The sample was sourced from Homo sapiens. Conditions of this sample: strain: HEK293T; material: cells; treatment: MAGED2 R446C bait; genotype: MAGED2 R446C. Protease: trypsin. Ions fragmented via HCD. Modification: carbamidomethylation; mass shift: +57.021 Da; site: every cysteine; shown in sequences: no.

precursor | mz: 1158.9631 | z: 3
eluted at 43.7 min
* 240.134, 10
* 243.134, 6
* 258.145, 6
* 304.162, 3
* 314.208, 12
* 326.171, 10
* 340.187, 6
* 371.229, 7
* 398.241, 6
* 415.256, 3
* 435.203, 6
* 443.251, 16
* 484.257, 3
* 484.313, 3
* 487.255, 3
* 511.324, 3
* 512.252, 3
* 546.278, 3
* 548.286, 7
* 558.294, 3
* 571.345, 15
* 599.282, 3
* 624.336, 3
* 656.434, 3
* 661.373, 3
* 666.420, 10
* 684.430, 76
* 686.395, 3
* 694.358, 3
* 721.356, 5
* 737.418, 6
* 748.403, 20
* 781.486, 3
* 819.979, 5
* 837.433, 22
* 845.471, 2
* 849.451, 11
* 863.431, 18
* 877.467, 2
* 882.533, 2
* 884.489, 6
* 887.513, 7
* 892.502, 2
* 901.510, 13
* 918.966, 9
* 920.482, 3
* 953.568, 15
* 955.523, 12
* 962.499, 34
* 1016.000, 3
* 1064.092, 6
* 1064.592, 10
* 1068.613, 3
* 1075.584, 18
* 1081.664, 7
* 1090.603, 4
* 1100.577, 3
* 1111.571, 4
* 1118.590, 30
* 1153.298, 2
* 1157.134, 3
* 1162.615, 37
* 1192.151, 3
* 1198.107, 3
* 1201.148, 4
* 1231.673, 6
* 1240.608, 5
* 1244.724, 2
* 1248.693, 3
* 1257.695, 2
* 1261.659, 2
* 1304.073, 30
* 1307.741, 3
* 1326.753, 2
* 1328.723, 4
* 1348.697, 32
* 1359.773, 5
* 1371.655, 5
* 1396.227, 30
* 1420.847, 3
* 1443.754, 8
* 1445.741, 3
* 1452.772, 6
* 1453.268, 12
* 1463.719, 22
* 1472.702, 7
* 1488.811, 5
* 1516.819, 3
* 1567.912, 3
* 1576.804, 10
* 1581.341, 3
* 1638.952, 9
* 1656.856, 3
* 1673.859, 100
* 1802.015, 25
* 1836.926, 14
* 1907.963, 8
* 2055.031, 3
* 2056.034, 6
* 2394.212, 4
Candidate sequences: {"SLIEKIPTAKPELFAYPLDWSIVDSILMER": 0.99}
Mods: none | Formula: C162H256N36O46S | Calculated monoisotopic mass: 3473.8520 Da | Mass error: +4.4 ppm | Protein match: RNA-binding protein 25 (RBM25, P49756) | Protein positions: 740-769 | Organism: Homo sapiens
Peaks accounted for: y14 1673.859; b6 684.430; y10 1162.615; y8 962.499; y11 1348.697; y24++ 1396.227; b16 1802.015; y14++ 837.433; y12 1463.719; y6 748.403; y7 863.431; y9 1075.584; b4 443.251; b9 953.568; b5 571.345; y15 1836.926; b16++ 901.510; b3 314.208; y25++ M+1 1453.268; int(EK-H2O) 240.134; int(PLD) 326.171; b6-H2O 666.420; y13 1576.804; b19++ M+1 1064.592; y15++ 918.966; b15 1638.952; y16 1907.963; y25-H2O++ 1443.754; int(IEK) 371.229; y4 548.286; b10 1081.664; int(PTAK) 398.241; int(EK) 258.145; int(PEL) 340.187; b19++ 1064.092; y25++ 1452.772; int(IE) 243.134; y3 435.203; y17 M+1 2056.034; int(PELFAY) 721.356; b15++ 819.979; y20 2394.212; y17 2055.031; int(PELF) 487.255; int(PELFA) 558.294; int(PLDW) 512.252; y2 304.162; b13 1420.847; a6 656.434; b14 1567.912; b7 781.486; int(LIEK) 484.313; a4 415.256; b20++ 1157.134; y5 661.373; y27++ 1581.341; int(PLDWS) 599.282; y26++ 1516.819; int(PTAKPE) 624.336; b8 882.533; y21++ 1261.659; b16-H2O++ 892.502